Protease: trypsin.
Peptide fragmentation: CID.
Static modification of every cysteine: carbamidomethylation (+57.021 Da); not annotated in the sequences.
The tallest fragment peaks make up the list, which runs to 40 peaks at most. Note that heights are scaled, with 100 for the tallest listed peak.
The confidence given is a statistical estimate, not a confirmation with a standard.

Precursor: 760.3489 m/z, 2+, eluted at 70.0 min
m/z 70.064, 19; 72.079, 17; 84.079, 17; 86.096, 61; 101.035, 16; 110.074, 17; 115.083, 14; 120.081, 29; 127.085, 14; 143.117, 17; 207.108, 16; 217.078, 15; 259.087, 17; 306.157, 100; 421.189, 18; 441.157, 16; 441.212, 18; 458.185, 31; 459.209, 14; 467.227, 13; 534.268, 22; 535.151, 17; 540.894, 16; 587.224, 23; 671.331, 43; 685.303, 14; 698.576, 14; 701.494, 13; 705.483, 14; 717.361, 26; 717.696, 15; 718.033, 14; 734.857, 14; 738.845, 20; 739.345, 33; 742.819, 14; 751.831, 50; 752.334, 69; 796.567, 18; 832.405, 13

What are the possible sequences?
1) [Carbamyl]-GIEDEYVHLDMR: 0.85
2) other: 0.15

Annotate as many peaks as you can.
- imm(V), 72.079
- imm(L/I), 86.096
- b1, 101.035
- imm(H), 110.074
- y2, 306.157
- y3, 421.189
- b4, 458.185
- y7++, 467.227
- y4, 534.268
- b5, 587.224
- y5, 671.331
- parent-NH3++, 751.831
- parent-NH3++ isotope, 752.334

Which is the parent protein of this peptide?
succinate dehydrogenase (sdhA, I3R8D5), residues 297 to 308.

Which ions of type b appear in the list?
b1, b4 and b5.